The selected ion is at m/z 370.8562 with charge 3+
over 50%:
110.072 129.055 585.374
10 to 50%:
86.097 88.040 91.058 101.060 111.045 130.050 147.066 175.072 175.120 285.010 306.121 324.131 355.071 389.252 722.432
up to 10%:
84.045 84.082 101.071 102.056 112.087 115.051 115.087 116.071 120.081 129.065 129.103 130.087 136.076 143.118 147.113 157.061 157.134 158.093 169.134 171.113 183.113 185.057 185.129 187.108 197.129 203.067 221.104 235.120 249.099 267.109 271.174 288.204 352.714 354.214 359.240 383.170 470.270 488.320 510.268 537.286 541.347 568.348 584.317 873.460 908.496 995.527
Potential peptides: {"DSGEHPVTLR": "secure"}
PTMs: none
Precursor mass error: +0.2 ppm
Bonds covered: 8 of 9
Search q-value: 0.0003
From protein: Pyrroline-5-carboxylate reductase (proC1, A0ABY3Z0K5)
Protein positions: 215-224
Organism: Streptomyces rimosus
Measured neutral mass: 1109.547 Da
Peak identities:
ion	m/z
y1 +R	175.120
y2 +L	288.204
y3 +T	389.252
y4 +V	488.320
y5 +P	585.374
y6 +H	722.432
y8 +GE	908.496
y9 +S	995.527
b2 +DS	203.067
y1-NH3	158.093
y2-NH3	271.174
y5-NH3	568.348
y6-H2O++	352.714
b2-H2O	185.057
a1	88.040
a2	175.072
internal PV-CO	169.134
internal PV	197.129
internal HP	235.120
internal EH-H2O	249.099
internal EH	267.109
internal GEH-H2O	306.121
internal GEH	324.131
imm(E-H2O)	84.045
imm(L/I)	86.097
imm(E)	102.056
imm(H)	110.072
imm(R-NH3)	112.087

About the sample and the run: Taxon: Streptomyces rimosus subsp. rimosus. The sample: material: cells. Proteolytic enzyme: trypsin. Acquisition was done on Q Exactive HF. The peak lists were processed by MaxQuant, which moves fragments of known charge to their 1+ m/z.